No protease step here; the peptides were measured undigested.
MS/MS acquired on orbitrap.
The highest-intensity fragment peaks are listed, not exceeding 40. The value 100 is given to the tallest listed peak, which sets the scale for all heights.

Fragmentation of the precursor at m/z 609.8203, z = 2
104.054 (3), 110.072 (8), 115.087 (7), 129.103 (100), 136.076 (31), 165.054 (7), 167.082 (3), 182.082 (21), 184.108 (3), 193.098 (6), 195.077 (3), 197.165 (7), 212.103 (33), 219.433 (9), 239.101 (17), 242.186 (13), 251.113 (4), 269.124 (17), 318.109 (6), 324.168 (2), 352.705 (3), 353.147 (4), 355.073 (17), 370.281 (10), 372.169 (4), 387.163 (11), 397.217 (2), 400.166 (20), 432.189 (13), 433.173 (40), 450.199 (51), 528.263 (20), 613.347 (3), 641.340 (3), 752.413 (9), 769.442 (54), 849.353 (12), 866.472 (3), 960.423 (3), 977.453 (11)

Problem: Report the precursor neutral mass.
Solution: By the relation M = (m/z − 1.00728) × 2, M is 1217.626 Da.

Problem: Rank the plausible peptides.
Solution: KIKPNGMPNGY
Match confidence: confident, 99%

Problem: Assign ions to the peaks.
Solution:
mz,ion
104.054,immonium M
136.076,immonium Y
182.082,y1
184.108,int PN-CO
212.103,int PN
239.101,y2
242.186,b2
269.124,int PNG
353.147,y3
370.281,b3
397.217,int KPNG
400.166,int PNGM
432.189,y4-H2O
433.173,y4-NH3
450.199,y4
752.413,b7-NH3
769.442,b7
849.353,y8
960.423,y9-NH3
977.453,y9

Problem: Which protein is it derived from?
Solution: Phosphatidylcholine:ceramide cholinephosphotransferase 1 (SGMS1, Q86VZ5), residues 101 to 111.

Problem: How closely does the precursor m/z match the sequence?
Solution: The error is +2.8 ppm, given a calculated m/z of 609.8186.

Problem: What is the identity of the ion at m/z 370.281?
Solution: Ion: b3. m/z: 370.281. Corresponds to the first 3 residues (KIK), charge 1+.

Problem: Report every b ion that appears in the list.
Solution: b2, b3 and b7.